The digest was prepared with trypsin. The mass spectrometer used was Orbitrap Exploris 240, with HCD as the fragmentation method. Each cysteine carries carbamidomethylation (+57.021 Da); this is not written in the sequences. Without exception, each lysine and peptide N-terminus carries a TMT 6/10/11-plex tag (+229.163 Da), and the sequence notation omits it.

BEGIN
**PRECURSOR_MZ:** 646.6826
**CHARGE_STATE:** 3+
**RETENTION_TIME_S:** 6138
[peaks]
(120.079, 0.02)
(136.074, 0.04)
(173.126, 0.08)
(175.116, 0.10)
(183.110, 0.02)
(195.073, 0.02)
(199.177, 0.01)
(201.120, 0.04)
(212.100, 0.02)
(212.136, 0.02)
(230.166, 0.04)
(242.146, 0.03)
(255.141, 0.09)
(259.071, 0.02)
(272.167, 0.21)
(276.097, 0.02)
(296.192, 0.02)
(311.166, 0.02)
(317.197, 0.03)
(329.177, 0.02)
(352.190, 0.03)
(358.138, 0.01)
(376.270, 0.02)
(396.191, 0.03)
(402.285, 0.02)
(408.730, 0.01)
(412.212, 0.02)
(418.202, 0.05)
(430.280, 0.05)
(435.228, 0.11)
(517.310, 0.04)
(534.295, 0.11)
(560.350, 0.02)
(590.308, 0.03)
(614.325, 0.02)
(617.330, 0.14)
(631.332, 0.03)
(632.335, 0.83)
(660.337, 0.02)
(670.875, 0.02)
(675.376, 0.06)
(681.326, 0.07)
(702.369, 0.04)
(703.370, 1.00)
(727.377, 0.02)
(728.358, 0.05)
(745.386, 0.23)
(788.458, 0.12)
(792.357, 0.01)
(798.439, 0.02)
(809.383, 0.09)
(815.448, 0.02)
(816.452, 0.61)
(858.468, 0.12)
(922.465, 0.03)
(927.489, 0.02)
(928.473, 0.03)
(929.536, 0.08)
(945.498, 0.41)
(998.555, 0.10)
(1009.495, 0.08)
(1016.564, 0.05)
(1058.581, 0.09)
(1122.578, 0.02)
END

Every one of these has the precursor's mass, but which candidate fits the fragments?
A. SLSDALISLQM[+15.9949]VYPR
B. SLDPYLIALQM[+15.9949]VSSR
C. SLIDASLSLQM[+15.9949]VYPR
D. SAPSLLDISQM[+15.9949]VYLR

Answer: A

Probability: 99%
Annotated peaks: y(1) = 175.116, y(2) = 272.167, y(3) = 435.228, y(4) = 534.295, y(5) = 681.326, y(6) = 809.383, y(7) = 922.465, y(8) = 1009.495, y(9) = 1122.578, b(1) = 317.197, b(2) = 430.280, b(3) = 517.310, b(4) = 632.335, b(5) = 703.370, b(6) = 816.452, b(7) = 929.536, b(8) = 1016.564, y(2)-NH3 = 255.141, y(3)-NH3 = 418.202, y(5)-CH4SO = 617.330, y(6)-CH4SO = 745.386, y(6)-NH3 = 792.357, y(7)-CH4SO = 858.468, y(8)-CH4SO = 945.498, y(9)-CH4SO = 1058.581, b(4)-H2O = 614.325, b(6)-H2O = 798.439, b(8)-H2O = 998.555, a(2) = 402.285, a(5) = 675.376, a(6) = 788.458, int. LS-CO = 173.126, int. LS-H2O = 183.110, int. LS = 201.120, int. LQ = 242.146, int. QM[+15.9949] = 276.097, int. SLQ-H2O = 311.166, int. SLQ = 329.177, Y immonium = 136.074, cleaved tag = 230.166